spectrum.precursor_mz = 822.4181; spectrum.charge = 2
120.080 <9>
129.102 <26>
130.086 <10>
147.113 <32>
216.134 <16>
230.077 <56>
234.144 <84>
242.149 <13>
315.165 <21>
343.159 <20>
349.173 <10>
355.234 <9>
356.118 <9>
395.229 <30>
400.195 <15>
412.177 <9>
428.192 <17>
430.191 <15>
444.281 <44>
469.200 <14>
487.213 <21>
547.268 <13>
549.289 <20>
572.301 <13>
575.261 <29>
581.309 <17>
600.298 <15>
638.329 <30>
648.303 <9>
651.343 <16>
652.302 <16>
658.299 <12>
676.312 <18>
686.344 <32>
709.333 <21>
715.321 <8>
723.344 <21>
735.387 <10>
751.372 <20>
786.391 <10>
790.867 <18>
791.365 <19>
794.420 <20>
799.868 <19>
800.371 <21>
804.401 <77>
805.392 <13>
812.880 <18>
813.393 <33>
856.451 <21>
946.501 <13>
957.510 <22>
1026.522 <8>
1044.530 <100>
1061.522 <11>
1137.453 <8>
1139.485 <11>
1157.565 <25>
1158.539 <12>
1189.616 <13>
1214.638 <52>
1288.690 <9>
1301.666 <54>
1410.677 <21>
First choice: DGGLSGISTGIHSLDSK
Estimated confidence: very high, 99%
PTMs: none | Chemical formula: C68H114N20O27 | Precursor mass error: +3.3 ppm | Share of listed intensity explained: 50% | Bonds covered: 12 of 16 | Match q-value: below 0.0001 | Precursor neutral mass: 1642.822 Da | Residues the ladder does not order: D1-G3, G10-I11, S13-L14
Matched peaks: 129.102 -> y1-H2O; 130.086 -> y1-NH3; 147.113 -> y1; 216.134 -> y2-H2O; 230.077 -> b3; 234.144 -> y2; 315.165 -> a4; 343.159 -> b4; 349.173 -> y3; 412.177 -> b5-H2O; 430.191 -> b5; 469.200 -> b6-H2O; 487.213 -> b6; 549.289 -> y5; 572.301 -> a7; 600.298 -> b7; 651.343 -> y13^2; 686.344 -> y6; 856.451 -> y8; 957.510 -> y9; 1026.522 -> y10-H2O; 1044.530 -> y10; 1214.638 -> y12; 1301.666 -> y13; 1410.677 -> b15

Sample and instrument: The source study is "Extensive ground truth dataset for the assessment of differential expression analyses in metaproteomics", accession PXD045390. Proteolysis was carried out with trypsin. Peptides were fragmented with HCD and the spectra were recorded on Orbitrap Exploris 480.